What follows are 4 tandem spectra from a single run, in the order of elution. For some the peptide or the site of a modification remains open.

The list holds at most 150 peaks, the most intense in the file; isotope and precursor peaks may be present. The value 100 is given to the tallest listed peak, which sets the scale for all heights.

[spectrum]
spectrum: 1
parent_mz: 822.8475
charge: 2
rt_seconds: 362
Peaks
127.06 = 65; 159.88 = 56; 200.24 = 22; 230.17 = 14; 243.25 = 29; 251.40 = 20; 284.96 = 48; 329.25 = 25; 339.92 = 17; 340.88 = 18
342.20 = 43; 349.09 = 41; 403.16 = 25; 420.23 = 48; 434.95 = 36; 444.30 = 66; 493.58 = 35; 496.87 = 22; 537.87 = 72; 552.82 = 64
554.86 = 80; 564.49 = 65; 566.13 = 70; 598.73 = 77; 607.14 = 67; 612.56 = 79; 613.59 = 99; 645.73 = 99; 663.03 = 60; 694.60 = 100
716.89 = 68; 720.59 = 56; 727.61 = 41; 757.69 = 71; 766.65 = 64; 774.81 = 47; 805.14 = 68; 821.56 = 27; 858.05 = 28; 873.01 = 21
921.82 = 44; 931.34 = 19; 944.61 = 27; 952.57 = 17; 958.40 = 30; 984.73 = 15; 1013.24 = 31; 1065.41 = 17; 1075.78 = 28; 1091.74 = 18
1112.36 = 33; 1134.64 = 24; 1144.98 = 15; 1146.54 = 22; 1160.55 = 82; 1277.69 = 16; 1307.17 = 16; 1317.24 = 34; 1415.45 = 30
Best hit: not identified
Measured neutral mass: 1643.680 Da

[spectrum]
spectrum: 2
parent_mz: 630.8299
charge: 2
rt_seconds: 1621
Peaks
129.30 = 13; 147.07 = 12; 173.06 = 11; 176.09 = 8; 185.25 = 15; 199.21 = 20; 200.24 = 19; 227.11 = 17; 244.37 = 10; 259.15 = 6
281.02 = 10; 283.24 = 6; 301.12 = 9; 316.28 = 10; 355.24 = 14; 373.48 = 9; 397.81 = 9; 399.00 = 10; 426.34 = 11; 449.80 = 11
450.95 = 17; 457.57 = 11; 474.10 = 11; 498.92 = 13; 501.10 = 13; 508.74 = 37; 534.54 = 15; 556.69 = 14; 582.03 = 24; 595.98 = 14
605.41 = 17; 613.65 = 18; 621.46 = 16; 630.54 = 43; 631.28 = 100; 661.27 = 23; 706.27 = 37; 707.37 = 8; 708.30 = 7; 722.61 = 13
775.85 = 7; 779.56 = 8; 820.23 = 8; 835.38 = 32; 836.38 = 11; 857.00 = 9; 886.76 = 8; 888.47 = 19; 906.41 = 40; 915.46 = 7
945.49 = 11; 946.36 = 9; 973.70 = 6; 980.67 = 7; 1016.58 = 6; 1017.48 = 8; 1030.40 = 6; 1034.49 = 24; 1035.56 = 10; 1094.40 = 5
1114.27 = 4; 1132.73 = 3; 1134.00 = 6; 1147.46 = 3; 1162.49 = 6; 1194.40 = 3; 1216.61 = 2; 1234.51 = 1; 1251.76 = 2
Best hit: no reliable match
Measured neutral mass: 1259.645 Da

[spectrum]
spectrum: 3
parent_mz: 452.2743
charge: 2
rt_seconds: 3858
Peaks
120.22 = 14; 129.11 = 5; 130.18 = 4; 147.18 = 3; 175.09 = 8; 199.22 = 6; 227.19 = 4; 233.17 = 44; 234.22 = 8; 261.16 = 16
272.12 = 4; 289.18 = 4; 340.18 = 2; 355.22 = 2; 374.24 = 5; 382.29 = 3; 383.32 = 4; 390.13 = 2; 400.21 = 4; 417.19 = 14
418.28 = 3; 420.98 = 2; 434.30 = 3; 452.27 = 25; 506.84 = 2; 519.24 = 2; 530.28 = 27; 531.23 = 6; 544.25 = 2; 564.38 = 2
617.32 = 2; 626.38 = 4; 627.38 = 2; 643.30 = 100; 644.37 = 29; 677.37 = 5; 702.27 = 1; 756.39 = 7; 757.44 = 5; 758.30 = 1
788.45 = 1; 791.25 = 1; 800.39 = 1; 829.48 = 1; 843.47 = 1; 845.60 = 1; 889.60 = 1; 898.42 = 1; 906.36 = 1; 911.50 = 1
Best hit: FILIQNR (95%)
Theoretical neutral mass: 902.5338 Da
Measured neutral mass: 902.534 Da
Ion assignments: 643.30 y_5; 233.17 a_2; 644.37 y_5 iso1; 530.28 y_4; 261.16 b_2; 417.19 y_3; 175.09 y_1; 756.39 y_6; 531.23 y_4 iso1; 374.24 b_3; 272.12 y_2-NH3; 289.18 y_2; 400.21 y_3-NH3; 626.38 y_5-NH3; 418.28 y_3 iso1

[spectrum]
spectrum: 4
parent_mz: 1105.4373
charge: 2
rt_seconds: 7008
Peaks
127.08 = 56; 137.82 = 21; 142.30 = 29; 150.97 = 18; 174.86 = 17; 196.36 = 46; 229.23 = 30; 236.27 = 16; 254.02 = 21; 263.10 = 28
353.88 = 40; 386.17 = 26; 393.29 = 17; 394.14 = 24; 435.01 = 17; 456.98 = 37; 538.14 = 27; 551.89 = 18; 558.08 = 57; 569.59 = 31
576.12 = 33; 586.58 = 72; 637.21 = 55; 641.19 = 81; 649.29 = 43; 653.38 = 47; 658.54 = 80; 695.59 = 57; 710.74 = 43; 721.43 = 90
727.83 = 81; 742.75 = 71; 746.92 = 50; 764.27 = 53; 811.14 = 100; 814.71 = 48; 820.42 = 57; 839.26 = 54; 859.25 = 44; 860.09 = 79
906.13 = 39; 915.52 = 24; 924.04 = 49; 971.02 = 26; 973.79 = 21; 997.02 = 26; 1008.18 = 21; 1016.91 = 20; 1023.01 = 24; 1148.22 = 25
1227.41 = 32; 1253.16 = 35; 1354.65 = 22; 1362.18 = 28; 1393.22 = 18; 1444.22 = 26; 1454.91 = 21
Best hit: unassigned
Measured neutral mass: 2208.860 Da

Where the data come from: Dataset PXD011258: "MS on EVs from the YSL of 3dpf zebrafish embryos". Sample: Danio rerio. Conditions of this sample: material: extracellular vesicles. The protease used was trypsin. MS2 spectra: HCD, acquired on LTQ Orbitrap. Fragment tolerance: 0.5 m/z.